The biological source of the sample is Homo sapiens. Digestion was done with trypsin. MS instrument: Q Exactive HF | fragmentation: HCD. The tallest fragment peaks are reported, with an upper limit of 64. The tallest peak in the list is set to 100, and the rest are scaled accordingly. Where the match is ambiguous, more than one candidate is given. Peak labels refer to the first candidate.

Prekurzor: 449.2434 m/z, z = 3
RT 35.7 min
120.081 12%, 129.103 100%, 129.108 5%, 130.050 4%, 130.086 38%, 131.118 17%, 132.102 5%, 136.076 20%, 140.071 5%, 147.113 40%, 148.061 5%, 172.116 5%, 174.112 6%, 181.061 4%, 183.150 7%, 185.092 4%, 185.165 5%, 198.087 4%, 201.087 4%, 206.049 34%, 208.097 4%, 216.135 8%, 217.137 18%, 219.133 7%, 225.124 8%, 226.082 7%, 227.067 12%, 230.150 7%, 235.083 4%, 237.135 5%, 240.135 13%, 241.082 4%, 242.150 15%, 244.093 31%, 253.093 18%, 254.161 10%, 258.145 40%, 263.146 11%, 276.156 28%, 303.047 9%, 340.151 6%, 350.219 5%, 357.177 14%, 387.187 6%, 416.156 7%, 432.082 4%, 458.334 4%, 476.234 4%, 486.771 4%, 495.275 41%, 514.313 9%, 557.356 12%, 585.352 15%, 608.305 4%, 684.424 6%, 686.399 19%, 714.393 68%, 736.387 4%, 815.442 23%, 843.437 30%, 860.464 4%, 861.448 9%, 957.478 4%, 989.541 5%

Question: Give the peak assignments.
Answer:
147.113 y1
276.156 y2
476.234 y4
736.387 y6
989.541 y8
495.275 y8(2+)
242.150 b2
357.177 b3
129.103 y1-18
130.086 y1-17
258.145 y2-18
387.187 y3-18
608.305 y10-17(2+)
225.124 b2-17
340.151 b3-17
514.313 int(PRLF)
585.352 int(PRLFA)
714.393 int(PRLFAE)
120.081 immonium F

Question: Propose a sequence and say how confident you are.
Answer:
* IQDPRLFAEEK (99%)

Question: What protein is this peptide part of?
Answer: Polymeric immunoglobulin receptor (PIGR, P01833), residues 599 to 609.

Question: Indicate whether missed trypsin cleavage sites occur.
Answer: 1 in total, after R5.